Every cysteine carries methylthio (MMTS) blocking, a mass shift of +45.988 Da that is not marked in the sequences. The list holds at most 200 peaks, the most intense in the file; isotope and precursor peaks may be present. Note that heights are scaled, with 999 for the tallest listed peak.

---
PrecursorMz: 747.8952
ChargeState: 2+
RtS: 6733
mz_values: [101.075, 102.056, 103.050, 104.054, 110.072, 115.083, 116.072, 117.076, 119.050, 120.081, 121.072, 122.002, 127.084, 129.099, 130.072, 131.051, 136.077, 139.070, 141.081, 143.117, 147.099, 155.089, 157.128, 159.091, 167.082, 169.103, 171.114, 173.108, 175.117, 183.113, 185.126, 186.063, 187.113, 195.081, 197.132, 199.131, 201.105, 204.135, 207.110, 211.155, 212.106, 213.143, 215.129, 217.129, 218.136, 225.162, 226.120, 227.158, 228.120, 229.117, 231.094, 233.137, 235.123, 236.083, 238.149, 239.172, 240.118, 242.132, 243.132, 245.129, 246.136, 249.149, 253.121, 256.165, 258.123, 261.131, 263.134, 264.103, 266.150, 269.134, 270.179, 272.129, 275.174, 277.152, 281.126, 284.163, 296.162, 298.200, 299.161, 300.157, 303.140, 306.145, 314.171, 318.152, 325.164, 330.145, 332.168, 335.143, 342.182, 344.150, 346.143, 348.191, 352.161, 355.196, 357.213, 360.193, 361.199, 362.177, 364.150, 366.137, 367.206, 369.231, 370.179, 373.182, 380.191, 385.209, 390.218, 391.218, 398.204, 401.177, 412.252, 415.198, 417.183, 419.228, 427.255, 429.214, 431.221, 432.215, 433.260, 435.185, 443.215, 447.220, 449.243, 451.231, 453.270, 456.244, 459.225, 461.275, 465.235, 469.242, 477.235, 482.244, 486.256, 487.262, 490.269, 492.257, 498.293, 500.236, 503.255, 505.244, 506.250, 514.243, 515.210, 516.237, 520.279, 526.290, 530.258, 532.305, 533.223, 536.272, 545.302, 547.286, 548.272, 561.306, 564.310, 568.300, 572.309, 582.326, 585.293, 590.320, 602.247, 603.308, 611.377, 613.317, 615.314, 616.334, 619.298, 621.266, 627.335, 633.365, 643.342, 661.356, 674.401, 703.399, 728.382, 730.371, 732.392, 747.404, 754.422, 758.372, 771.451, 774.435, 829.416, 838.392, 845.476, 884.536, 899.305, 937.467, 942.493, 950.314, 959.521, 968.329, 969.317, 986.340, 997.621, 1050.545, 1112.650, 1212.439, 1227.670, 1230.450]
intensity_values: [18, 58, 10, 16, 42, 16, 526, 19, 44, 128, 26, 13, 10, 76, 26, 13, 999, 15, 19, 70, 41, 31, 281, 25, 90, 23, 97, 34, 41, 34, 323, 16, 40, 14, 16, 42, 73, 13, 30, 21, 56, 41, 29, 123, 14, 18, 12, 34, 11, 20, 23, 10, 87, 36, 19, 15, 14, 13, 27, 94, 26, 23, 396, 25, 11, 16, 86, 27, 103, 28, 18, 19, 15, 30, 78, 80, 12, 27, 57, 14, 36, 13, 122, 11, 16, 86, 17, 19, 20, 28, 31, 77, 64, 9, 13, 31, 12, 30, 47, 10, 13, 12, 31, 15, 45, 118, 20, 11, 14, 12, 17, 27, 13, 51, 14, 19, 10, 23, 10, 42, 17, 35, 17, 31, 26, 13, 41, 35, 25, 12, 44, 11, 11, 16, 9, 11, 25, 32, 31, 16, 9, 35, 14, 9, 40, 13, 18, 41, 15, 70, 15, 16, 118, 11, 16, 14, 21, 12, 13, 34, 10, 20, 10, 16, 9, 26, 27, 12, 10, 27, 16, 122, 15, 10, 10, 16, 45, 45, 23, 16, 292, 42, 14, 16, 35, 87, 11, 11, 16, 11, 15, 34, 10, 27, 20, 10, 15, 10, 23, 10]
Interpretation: AIEAYLLANPSVYA
P(correct): 99%
Close rivals: none close
PTMs: none
Molecular formula: C70H107N15O21
Mass error: -0.5 ppm
Explained intensity: 33%
Backbone bonds with an ion: 9 of 13
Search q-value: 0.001
Residues whose order the peaks leave open: A1-I2, P10-V12, Y13-A14
Fragment annotation: 253.121: y2, 536.272: y5, 185.126: b2, 314.171: b3, 385.209: b4, 548.272: b5, 661.356: b6, 774.435: b7, 845.476: b8, 959.521: b9, 296.162: b3-H2O, 530.258: b5-H2O, 643.342: b6-H2O, 942.493: b9-NH3, 357.213: a4, 520.279: a5, 633.365: a6, 346.143: internal-EAY-H2O, 348.191: internal-AYL, 364.150: internal-EAY, 398.204: internal-NPSV, 461.275: internal-AYLL, 477.235: internal-IEAY, 102.056: E immonium, 136.077: Y immonium

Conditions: In terms of species, the sample is from Solanum tuberosum. enzyme=trypsin. Spectrometer: Q Exactive.